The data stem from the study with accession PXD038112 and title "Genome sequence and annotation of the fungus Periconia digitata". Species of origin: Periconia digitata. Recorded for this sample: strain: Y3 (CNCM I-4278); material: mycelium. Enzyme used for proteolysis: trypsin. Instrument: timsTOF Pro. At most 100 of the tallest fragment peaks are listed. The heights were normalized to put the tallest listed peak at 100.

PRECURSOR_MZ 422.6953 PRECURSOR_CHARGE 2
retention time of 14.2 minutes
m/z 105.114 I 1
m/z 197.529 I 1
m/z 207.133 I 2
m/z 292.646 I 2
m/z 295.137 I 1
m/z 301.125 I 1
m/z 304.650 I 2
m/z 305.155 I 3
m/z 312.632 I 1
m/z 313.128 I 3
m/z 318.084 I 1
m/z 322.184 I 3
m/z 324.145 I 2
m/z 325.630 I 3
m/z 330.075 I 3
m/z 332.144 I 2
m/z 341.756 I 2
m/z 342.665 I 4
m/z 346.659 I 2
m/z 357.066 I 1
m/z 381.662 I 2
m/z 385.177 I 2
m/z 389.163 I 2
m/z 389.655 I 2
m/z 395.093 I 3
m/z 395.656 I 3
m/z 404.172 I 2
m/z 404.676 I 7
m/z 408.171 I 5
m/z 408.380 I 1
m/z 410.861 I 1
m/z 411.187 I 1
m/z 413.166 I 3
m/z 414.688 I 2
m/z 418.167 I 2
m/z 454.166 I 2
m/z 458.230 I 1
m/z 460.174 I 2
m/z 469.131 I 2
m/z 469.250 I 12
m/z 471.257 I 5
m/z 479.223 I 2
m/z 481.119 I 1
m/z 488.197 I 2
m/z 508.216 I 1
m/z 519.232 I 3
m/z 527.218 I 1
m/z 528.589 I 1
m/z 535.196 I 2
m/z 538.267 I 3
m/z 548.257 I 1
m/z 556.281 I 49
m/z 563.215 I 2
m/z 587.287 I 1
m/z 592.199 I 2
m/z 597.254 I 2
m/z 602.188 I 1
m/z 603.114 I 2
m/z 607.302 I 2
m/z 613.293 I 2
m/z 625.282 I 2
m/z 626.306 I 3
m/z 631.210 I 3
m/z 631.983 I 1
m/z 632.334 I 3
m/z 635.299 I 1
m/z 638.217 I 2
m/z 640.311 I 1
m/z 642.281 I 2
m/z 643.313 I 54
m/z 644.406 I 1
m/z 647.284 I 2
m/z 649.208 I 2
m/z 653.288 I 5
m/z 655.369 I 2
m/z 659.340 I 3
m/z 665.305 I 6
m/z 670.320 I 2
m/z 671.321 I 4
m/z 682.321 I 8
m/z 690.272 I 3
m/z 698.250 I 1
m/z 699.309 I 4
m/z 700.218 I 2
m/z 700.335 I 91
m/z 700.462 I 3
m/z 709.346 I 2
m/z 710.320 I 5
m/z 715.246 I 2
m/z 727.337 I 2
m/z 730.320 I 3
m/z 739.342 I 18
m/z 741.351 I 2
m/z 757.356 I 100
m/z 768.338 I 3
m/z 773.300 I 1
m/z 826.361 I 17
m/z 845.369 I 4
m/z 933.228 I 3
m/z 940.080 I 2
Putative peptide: SGGSSFFR [very strong, 99%]
Modified residues: none; Molecular formula: C37H53N11O12; Calculated mass: 843.3875 Da; Matched intensity: 61%; Bond coverage: 6 of 7; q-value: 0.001; From protein: Cell division control protein 48 (PDIGIT_LOCUS14113, A0A9W4XYZ5); Protein positions: 786-793; Measured neutral mass: 843.376 Da
Fragment ions:
* 305.155 = y2-NH3
* 322.184 = y2
* 469.250 = y3
* 538.267 = y4-H2O
* 556.281 = y4
* 643.313 = y5
* 682.321 = y6-H2O
* 700.335 = y6
* 739.342 = y7-H2O
* 757.356 = y7